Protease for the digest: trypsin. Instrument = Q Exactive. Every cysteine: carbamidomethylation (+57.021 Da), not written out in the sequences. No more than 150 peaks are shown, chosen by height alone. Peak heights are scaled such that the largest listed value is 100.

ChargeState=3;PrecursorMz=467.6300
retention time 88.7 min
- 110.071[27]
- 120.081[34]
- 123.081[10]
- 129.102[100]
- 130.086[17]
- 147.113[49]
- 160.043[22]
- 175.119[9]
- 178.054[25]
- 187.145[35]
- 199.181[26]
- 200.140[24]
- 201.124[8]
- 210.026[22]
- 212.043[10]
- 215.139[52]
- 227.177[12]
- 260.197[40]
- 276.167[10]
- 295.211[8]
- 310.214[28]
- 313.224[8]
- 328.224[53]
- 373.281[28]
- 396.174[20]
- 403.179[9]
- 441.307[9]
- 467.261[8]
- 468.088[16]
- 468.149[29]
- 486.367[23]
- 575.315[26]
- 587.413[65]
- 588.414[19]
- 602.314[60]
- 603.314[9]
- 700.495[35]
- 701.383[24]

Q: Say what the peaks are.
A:
- y1-H2O, 129.102
- y1-NH3, 130.086
- y1, 147.113
- y3++, 187.145
- internal LL-CO, 199.181
- b2, 200.140
- internal LS, 201.124
- internal LT, 215.139
- internal LL, 227.177
- y2, 260.197
- b3-H2O, 295.211
- internal LTL-H2O, 310.214
- b3, 313.224
- internal LTL, 328.224
- y3, 373.281
- internal LSSD, 403.179
- internal LTLL, 441.307
- y4, 486.367
- y5, 587.413
- y5 iso1, 588.414
- b6, 602.314
- b6 iso1, 603.314
- y6, 700.495
- b7, 701.383

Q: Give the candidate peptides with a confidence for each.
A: AKLSSDVLTLLIK, 0.99

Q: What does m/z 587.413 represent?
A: It is y5 at m/z 587.413: the last 5 residues (TLLIK), charge 1+.

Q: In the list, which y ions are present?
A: y1, y2, y3, y4, y5 and y6.

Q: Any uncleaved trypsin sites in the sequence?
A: Missed cleavage count: 1; located after K2.